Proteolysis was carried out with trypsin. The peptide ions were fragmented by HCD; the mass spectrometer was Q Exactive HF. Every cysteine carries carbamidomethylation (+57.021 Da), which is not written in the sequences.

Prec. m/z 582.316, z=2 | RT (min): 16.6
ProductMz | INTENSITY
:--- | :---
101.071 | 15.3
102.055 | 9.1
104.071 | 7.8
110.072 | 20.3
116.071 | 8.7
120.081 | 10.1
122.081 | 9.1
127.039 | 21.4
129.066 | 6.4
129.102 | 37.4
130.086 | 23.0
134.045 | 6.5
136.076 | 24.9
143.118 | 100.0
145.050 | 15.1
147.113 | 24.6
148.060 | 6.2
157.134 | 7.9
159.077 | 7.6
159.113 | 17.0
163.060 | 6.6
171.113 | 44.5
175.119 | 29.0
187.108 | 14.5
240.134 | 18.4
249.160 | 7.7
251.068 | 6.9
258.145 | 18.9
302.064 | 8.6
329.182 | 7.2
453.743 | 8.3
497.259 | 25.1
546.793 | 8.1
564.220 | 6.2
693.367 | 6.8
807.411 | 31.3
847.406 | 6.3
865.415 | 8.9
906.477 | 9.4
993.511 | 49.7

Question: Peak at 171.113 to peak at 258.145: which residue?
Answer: Delta = 87.032; match: serine (S) (residue mass 87.032).

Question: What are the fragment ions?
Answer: y1 at 147.113 | y5 at 693.367 | y6 at 807.411 | y7 at 906.477 | y7++ at 453.743 | y8 at 993.511 | y8++ at 497.259 | y9++ at 546.793 | b2 at 171.113 | b3 at 258.145 | y1-H2O at 129.102 | y1-NH3 at 130.086 | b3-H2O at 240.134 | a2 at 143.118 | VS-CO internal at 159.113 | VS internal at 187.108 | immonium E at 102.055 | immonium F at 120.081

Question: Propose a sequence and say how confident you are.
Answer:
1) AVSVNNRFEK, very high

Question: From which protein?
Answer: Beta-amylase (BMY1, P16098, Hordeum vulgare), residues 20 to 29; it is shared, with other genes numbering 8.

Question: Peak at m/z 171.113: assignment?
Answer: The peak at m/z 171.113 is assigned to b2, which represents the first 2 residues (AV), charge 1+.

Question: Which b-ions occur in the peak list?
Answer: b2 and b3.